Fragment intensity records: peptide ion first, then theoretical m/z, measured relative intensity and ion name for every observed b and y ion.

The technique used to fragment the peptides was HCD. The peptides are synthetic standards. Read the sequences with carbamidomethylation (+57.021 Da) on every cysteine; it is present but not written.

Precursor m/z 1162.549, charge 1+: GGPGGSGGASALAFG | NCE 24
212.103 1 "b3"
223.108 1 "y2"
326.146 1 "b5"
407.229 1 "y4"
413.178 5 "b6"
470.199 3 "b7"
478.266 1 "y5"
527.221 4 "b8"
565.298 1 "y6"
598.258 20 "b9"
636.335 2 "y7"
685.290 17 "b10"
693.357 3 "y8"
750.378 9 "y9"
756.327 37 "b11"
837.410 4 "y10"
869.411 82 "b12"
894.432 6 "y11"
940.448 100 "b13"
951.453 2 "y12"
1048.506 46 "y13"
1087.517 90 "b14"
1105.527 2 "y14"

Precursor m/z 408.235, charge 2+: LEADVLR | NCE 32
175.119 23 "y1"
243.134 22 "b2"
251.653 1 "y4++"
288.203 8 "y2"
314.171 1 "b3"
387.271 46 "y3"
429.198 1 "b4"
502.298 16 "y4"
528.266 1 "b5"
573.336 100 "y5"
702.378 49 "y6"

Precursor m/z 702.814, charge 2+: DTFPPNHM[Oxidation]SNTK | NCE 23
147.113 3 "y1"
217.082 2 "b2"
248.160 6 "y2"
364.150 2 "b3"
521.243 100 "y9++"
594.777 14 "y10++"
645.301 6 "y11++"
944.425 9 "y8"
1041.478 19 "y9"
1157.468 2 "b10"